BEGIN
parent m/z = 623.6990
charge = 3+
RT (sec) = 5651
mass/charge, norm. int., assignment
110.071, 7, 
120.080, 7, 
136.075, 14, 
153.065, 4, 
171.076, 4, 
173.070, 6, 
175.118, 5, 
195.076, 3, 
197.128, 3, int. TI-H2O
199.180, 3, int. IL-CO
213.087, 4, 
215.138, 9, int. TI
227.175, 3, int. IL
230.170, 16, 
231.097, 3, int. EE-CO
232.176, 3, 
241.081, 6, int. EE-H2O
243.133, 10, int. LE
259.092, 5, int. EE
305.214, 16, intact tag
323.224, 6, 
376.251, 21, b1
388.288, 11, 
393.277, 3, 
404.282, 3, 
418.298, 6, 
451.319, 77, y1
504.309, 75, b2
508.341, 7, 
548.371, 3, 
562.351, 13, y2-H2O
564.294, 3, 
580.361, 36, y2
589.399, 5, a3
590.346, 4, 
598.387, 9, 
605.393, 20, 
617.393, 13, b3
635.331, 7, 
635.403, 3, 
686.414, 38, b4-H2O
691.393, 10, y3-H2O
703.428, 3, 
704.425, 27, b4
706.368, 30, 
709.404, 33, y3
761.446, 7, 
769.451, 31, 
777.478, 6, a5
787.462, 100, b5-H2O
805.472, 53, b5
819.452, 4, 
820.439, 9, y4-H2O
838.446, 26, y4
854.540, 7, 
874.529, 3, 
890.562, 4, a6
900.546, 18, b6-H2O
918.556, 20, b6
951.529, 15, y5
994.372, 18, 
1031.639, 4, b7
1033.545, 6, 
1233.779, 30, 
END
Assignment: [TMTpro]-AQLSTILEEEK[TMTpro] [almost certain, 99%]
Modifications: a TMTpro tag on the N-terminus and a TMTpro tag on K11 | Molecular formula: C70[13C]14H143N15[15N]4O27 | Calculated monoisotopic mass: 1868.0752 Da | Mass error: -0.0 ppm | Matched intensity: 69% | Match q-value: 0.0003 | Protein's organism: Mus musculus | Stretches of unproven order: none

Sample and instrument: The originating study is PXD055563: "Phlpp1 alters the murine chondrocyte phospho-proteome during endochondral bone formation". This sample is of Mus musculus origin. The sample: material: chondrocytes; extract: total protein (unenriched); fraction: 02. The digestion used trypsin. MS used: Orbitrap Fusion Lumos.